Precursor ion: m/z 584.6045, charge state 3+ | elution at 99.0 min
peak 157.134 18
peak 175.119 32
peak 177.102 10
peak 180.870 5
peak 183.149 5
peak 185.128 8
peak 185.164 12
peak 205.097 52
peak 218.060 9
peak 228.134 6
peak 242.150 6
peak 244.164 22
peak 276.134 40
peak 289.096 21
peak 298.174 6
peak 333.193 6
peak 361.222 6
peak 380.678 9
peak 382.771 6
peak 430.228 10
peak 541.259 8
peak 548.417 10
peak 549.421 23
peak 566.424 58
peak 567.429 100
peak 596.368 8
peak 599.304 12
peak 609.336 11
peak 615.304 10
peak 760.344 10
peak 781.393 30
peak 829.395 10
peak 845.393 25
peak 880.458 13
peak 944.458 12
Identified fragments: y1 175.119; y5 615.304; y7 845.393; y8 944.458; b2 205.097; b3 276.134; y4-NH3 541.259; y7-CH4SO 781.393; y8-CH4SO 880.458; a2 177.102; internal GAI 242.150; internal AGC(cam) 289.096
Putative peptide: FGAIAGC(cam)MVTEGM(ox)VHR, high, 90%
Calculated mass: 1750.7953 Da | Error: -2.1 ppm | Share of listed intensity explained: 41% | Backbone bonds with an ion: 6 of 15 | Observed mass: 1750.792 Da | Residues whose order the peaks leave open: F1-G2, I4-M8, T10-E11, G12-H15

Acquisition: Material from Pseudomonas aeruginosa PAO1 was analysed. Digested with trypsin. Acquired on Q Exactive.